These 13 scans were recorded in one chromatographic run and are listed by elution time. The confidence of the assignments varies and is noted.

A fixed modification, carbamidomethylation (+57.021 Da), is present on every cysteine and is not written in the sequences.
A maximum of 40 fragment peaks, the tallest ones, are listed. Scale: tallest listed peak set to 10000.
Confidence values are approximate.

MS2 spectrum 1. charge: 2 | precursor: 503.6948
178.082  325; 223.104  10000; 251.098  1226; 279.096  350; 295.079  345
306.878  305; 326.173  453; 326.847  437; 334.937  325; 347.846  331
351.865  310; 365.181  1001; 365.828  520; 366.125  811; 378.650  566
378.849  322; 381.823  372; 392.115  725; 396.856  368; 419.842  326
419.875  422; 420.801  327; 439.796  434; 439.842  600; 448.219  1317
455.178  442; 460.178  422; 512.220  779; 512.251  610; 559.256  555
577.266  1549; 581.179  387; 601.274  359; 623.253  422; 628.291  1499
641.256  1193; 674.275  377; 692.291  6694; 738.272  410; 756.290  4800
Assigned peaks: a2+ at 223.104 | b2+ at 251.098 | int(YD) at 279.096 | y3+ at 365.181 | b3+ at 366.125 | y6++ at 378.650 | y4-CH4SO+ at 448.219 | y7++ at 460.178 | y4+ at 512.220 | y5-H2O+ at 623.253 | y5+ at 641.256 | y6-CH4SO+ at 692.291 | y6-H2O+ at 738.272 | y6+ at 756.290
Peptide call: SYDEM[Oxidation]M[Oxidation]AK
Confidence: very high, 99%
PTMs: oxidation on M5 and oxidation on M6
Calculated mass: 1005.3783 Da

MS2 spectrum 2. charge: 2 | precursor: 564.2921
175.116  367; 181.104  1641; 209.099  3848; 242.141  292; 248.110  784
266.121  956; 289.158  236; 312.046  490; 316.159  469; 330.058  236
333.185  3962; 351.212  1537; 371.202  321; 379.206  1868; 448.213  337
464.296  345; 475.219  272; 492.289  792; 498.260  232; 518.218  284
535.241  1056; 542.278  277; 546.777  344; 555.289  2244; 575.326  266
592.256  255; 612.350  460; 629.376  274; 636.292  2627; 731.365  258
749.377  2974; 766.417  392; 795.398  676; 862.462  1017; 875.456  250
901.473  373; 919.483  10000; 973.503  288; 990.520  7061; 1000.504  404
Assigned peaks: y1+ at 175.116 | a2+ at 181.104 | b2+ at 209.099 | b3-H2O+ at 248.110 | b3+ at 266.121 | y3-NH3+ at 316.159 | y3+ at 333.185 | a4+ at 351.212 | b4+ at 379.206 | y4+ at 448.213 | a5+ at 464.296 | b5+ at 492.289 | y5-NH3+ at 518.218 | y5+ at 535.241 | precursor-H2O++ at 555.289 | b6-H2O+ at 575.326 | y6+ at 636.292 | y7-H2O+ at 731.365 | y7+ at 749.377 | b8+ at 795.398 | y8+ at 862.462 | y9-H2O+ at 901.473 | y9+ at 919.483 | y10-NH3+ at 973.503 | y10+ at 990.520
Peptide call: HAGLLTSDTGR
Confidence: very high, 99%
PTMs: none
Calculated mass: 1126.5731 Da

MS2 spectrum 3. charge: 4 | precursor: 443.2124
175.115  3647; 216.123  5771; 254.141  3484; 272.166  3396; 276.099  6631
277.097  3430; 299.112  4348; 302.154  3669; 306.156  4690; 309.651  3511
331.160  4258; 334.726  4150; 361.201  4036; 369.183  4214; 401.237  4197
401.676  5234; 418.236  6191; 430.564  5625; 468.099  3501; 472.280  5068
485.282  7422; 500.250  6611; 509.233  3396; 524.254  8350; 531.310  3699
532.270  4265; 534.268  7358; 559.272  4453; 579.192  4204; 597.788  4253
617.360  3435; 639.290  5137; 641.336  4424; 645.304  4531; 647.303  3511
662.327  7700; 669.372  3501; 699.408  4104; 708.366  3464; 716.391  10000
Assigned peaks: y2+ at 306.156 | b3+ at 331.160 | y4+ at 534.268 | b5+ at 559.272 | y5-NH3+ at 645.304 | y5+ at 662.327
Peptide call: SKDLDEEYKQDLMR
Confidence: high, 90%
PTMs: none
Calculated mass: 1768.8302 Da

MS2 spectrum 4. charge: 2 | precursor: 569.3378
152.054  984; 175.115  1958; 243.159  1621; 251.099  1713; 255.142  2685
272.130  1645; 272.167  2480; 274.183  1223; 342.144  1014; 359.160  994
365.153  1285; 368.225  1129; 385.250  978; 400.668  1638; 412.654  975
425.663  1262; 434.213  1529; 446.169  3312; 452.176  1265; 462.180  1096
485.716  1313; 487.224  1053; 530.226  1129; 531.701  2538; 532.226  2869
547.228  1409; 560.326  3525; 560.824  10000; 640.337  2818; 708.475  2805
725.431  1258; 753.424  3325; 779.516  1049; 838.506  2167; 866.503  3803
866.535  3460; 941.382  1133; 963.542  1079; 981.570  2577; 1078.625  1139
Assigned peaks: y1+ at 175.115 | y2-NH3+ at 255.142 | b2+ at 272.130 | y2+ at 272.167 | b3-NH3+ at 342.144 | b3+ at 359.160 | y3-NH3+ at 368.225 | y3+ at 385.250 | precursor-H2O++ at 560.326 | precursor-NH3++ at 560.824 | b6+ at 640.337 | y6+ at 708.475 | b7+ at 753.424 | y7+ at 779.516 | a8+ at 838.506 | b8+ at 866.503 | y8+ at 866.535 | b9+ at 963.542 | y9+ at 981.570
Peptide call: RDSAPLILPR
Confidence: very high, 99%
PTMs: none
Calculated mass: 1136.6666 Da

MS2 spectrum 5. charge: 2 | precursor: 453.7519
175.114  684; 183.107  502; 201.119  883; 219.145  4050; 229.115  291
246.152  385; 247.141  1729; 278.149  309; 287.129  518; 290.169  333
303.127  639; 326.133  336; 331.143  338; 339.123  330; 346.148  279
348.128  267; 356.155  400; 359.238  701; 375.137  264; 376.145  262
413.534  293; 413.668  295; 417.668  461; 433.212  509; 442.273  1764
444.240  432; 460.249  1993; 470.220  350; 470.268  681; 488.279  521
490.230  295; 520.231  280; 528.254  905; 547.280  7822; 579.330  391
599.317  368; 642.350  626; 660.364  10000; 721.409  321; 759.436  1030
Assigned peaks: a2+ at 219.145 | int(VE) at 229.115 | b2+ at 247.141 | y4+ at 460.249 | y5+ at 547.280 | y6-H2O+ at 642.350 | y6+ at 660.364 | y7+ at 759.436
Peptide call: FVISGVER
Confidence: very high, 98%
PTMs: none
Calculated mass: 905.4971 Da

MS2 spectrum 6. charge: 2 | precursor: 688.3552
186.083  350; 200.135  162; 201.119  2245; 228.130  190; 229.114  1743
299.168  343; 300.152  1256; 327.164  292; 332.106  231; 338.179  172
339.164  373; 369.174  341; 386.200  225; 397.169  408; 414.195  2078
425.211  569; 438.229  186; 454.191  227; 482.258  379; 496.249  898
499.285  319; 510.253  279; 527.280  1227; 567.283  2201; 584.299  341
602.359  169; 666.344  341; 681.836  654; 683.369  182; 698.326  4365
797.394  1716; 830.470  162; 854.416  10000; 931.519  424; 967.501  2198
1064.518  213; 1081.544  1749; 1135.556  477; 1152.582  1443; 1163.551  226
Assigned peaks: b3+ at 332.106 | y6+ at 602.359 | y8+ at 830.470 | y9+ at 931.519
Peptide call: DTDITEVTAALAR
Confidence: high, 90%
PTMs: none
Calculated mass: 1374.6991 Da

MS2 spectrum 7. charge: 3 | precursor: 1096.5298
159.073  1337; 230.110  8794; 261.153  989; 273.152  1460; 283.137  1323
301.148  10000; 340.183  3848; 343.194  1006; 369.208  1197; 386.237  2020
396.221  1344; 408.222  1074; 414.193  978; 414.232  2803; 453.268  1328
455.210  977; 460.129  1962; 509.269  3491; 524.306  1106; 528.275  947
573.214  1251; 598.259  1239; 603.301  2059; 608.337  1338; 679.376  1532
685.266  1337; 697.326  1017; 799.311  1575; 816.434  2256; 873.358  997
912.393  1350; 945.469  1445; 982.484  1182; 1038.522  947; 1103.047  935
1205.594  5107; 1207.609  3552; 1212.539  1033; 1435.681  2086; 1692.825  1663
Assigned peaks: b3+ at 230.110 | y2+ at 261.153 | a4+ at 273.152 | b4-H2O+ at 283.137 | b4+ at 301.148 | int(PIE) at 340.183 | a5+ at 386.237 | b5-H2O+ at 396.221 | y3+ at 408.222 | b5+ at 414.232 | int(PIEI) at 453.268 | int(DPIE) at 455.210 | int(NDDD) at 460.129 | y4+ at 509.269 | int(PIEIA) at 524.306 | b6+ at 528.275 | int(PYEHA) at 598.259 | y10++ at 603.301 | y5+ at 608.337 | y6+ at 679.376 | int(PYEHAV) at 697.326 | y7+ at 816.434 | b9+ at 873.358 | y8+ at 945.469 | y19++ at 1038.522 | y20++ at 1103.047 | y10+ at 1205.594 | b12+ at 1212.539 | y12+ at 1435.681 | y15+ at 1692.825
Peptide call: SAAALNDDDPIEIAAQGSLTEPYEHAVTFNK
Confidence: very high, 99%
PTMs: none
Calculated mass: 3286.5630 Da

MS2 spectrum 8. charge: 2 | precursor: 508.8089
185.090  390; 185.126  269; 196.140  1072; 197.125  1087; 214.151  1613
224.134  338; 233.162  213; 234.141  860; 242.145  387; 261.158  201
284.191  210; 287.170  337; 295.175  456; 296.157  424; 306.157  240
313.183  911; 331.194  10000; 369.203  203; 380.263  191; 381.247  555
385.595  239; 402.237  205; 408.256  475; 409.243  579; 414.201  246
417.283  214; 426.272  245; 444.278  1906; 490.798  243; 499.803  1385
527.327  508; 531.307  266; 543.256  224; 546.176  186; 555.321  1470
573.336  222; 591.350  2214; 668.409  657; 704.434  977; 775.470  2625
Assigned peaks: int(PS) at 185.090 | int(IA) at 185.126 | a2+ at 214.151 | b2-H2O+ at 224.134 | int(LF-CO) at 233.162 | y2+ at 234.141 | b2+ at 242.145 | int(LF) at 261.158 | y5-H2O++ at 287.170 | b3-H2O+ at 295.175 | b3-NH3+ at 296.157 | b3+ at 313.183 | y3+ at 331.194 | b4-H2O+ at 408.256 | b4-NH3+ at 409.243 | b4+ at 426.272 | y4+ at 444.278 | precursor-H2O++ at 499.803 | b5-H2O+ at 555.321 | b5+ at 573.336 | y5+ at 591.350 | b6-H2O+ at 668.409 | y6+ at 704.434 | y7+ at 775.470
Peptide call: QIALFLPSK
Confidence: very high, 99%
PTMs: none
Calculated mass: 1015.6066 Da

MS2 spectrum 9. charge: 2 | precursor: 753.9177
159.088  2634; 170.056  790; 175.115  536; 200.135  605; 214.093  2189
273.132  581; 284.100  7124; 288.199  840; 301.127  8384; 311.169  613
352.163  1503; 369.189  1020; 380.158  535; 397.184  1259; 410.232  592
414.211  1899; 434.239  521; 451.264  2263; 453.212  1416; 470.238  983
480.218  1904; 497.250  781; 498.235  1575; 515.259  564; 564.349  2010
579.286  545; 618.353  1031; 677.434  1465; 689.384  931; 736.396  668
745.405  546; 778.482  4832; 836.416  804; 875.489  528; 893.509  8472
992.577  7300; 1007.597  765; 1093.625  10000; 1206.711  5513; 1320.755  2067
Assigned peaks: a2+ at 273.132 | b2-NH3+ at 284.100 | y2+ at 288.199 | b2+ at 301.127 | b3-NH3+ at 397.184 | b3+ at 414.211 | y3-NH3+ at 434.239 | y3+ at 451.264 | b4-H2O+ at 497.250 | b4-NH3+ at 498.235 | b4+ at 515.259 | y4+ at 564.349 | y5+ at 677.434 | precursor-NH3++ at 745.405 | y6+ at 778.482 | y7-H2O+ at 875.489 | y7+ at 893.509 | y8+ at 992.577 | y9+ at 1093.625 | y10+ at 1206.711 | y11+ at 1320.755
Peptide call: WNLTVDTLLYLR
Confidence: very high, 99%
PTMs: none
Calculated mass: 1505.8242 Da

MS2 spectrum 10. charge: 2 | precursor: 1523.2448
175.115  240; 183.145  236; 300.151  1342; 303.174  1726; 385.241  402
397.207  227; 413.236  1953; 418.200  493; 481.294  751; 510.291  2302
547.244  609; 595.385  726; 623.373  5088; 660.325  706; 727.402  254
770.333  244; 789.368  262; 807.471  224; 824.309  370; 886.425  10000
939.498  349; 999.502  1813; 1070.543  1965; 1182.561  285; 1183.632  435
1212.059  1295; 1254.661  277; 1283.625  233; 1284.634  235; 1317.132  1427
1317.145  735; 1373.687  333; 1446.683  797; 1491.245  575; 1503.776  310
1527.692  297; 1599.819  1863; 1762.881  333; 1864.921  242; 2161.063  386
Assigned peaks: b3+ at 300.151 | y2+ at 303.174 | a4+ at 385.241 | int(GELP) at 397.207 | b4+ at 413.236 | y3+ at 418.200 | b5+ at 510.291 | y4+ at 547.244 | b6+ at 623.373 | y5+ at 660.325 | y6+ at 789.368 | b8+ at 807.471 | y7+ at 886.425 | y8+ at 999.502 | y9+ at 1070.543 | b11+ at 1182.561 | y10+ at 1183.632 | y21++ at 1212.059 | y11+ at 1254.661 | b12+ at 1283.625 | b12+ iso1 at 1284.634 | y23++ at 1317.132 | y24++ at 1373.687 | b13+ at 1446.683 | precursor-CH4SO++ at 1491.245 | y14+ at 1599.819 | y15+ at 1762.881
Peptide call: IGELPIPSMDETYPTM[Oxidation]AIALPELEDQR
Confidence: very high, 99%
PTMs: oxidation on M16
Calculated mass: 3044.4722 Da

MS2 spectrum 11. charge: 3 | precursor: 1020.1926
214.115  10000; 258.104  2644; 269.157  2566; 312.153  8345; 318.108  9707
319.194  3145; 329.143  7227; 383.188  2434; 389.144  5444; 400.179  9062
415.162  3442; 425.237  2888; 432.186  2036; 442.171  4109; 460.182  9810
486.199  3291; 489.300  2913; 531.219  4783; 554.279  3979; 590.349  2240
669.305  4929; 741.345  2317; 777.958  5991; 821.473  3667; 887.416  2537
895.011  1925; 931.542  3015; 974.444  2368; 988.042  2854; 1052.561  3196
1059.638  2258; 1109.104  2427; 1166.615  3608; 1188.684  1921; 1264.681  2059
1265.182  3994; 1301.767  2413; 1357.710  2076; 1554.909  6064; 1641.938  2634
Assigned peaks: b3+ at 214.115 | int(PVD) at 312.153 | int(AMD) at 318.108 | y3+ at 319.194 | int(MDAP) at 415.162 | int(PVDL) at 425.237 | b5-H2O+ at 442.171 | b5+ at 460.182 | y5+ at 489.300 | b6+ at 531.219 | int(PVDLE) at 554.279 | y6+ at 590.349 | int(PVDLED) at 669.305 | y15++ at 777.958 | y16++ at 821.473 | y17++ at 895.011 | y9+ at 931.542 | y19++ at 988.042 | y20++ at 1052.561 | y10+ at 1059.638 | y21++ at 1109.104 | y22++ at 1166.615 | y11+ at 1188.684 | y24++ at 1264.681 | y24++ iso1 at 1265.182 | y12+ at 1301.767 | y26++ at 1357.710 | y15+ at 1554.909 | y16+ at 1641.938
Peptide call: AAAMDAPVDLEDAFSPGVLEKLDLTGLTAK
Confidence: very high, 99%
PTMs: none
Calculated mass: 3057.5580 Da

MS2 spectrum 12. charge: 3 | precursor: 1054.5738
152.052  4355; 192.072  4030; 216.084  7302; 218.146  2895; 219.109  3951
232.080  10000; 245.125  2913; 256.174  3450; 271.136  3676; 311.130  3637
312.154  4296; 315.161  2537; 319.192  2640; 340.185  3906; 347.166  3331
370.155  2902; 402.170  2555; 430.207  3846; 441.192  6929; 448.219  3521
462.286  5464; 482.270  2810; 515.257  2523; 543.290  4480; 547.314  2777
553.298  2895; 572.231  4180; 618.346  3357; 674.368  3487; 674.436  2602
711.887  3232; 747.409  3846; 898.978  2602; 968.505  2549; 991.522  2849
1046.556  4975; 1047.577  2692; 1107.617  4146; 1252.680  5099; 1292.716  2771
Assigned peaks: b2+ at 219.109 | int(LGSG) at 315.161 | b4+ at 347.166 | b5-H2O+ at 430.207 | b5+ at 448.219 | y4+ at 462.286 | b6-H2O+ at 543.290 | y13-H2O++ at 674.368 | y6+ at 674.436 | b17++ at 898.978 | y12+ at 1252.680 | y24-NH3++ at 1292.716
Peptide call: AFAGTIENLIRPLEEAALGSGFTEVITITK
Confidence: low, 60%

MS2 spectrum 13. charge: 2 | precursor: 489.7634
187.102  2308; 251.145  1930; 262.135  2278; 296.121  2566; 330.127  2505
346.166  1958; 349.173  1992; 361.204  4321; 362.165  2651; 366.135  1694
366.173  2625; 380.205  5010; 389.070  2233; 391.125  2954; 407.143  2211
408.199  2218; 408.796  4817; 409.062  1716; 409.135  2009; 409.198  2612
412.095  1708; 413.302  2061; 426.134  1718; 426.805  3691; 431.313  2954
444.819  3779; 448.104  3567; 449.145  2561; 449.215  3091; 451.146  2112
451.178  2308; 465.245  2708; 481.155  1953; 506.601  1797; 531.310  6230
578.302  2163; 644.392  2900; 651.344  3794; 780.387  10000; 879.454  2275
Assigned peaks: y5+ at 651.344 | y6+ at 780.387 | y7+ at 879.454
Peptide call: VVETFIDR
Confidence: high, 90%
PTMs: none
Calculated mass: 977.5182 Da

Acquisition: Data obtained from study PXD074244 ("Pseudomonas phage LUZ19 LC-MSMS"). The origin of the sample is Pseudomonas phage LUZ19. SDT buffer lysis (SDS, DTT, 95°C), FASP trypsin digestion; nanoLC on Acclaim PepMap C18 (100 min gradient) with Impact II QTOF, CaptiveSpray nanoBooster, data-dependent CID MS/MS. Proteins were cut into peptides with trypsin. Tandem mass spectra were obtained on impact II.